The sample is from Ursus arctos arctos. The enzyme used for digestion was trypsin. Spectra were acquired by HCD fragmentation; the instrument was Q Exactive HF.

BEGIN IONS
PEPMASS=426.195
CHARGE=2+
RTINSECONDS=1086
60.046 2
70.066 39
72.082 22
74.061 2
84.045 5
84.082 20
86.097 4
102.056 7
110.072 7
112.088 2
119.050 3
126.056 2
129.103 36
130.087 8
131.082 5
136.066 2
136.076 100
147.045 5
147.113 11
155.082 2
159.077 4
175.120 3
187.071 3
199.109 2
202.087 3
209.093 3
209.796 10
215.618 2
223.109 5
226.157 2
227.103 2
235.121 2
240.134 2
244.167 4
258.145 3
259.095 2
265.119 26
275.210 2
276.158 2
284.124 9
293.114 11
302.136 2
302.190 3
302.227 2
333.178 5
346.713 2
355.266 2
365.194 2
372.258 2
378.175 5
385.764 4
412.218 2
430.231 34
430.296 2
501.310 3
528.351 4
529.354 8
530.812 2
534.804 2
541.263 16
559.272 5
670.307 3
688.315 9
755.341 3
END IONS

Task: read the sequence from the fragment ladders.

The neutral mass calculated from the precursor m/z 426.195 and charge 2+ is 850.375 Da.

Beginning at water plus a proton (19.018), read the y ions from the C-terminus:
y1 147.113: +128.095 = K
y2 276.158: +129.045 = E
y3 333.178: +57.020 = G
y4 430.231: +97.053 = P
y5 559.272: +129.041 = E
y6 688.315: +129.043 = E
MH+ exceeds the last y ion by 163.07, corresponding to Y

For the matched peptide, YEEPGEK, the calculated mass is 850.371 Da.

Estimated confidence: high, 99%
Matched peaks: imm P = 70.066 | imm E-H2O = 84.045 | imm K-NH3 = 84.082 | imm E = 102.056 | y1-H2O = 129.103 | y1-NH3 = 130.087 | imm Y = 136.076 | y1 = 147.113 | PG internal = 155.082 | GE-CO internal = 159.077 | GE internal = 187.071 | EP-CO internal = 199.109 | EP-H2O internal = 209.093 | y4²⁺ = 215.618 | EP internal = 227.103 | y2-H2O = 258.145 | EE internal = 259.095 | a2 = 265.119 | y2 = 276.158 | EPG internal = 284.124 | b2 = 293.114 | y3 = 333.178 | y4-H2O = 412.218 | y4 = 430.231 | y5-H2O = 541.263 | y5 = 559.272 | y6-H2O = 670.307 | y6 = 688.315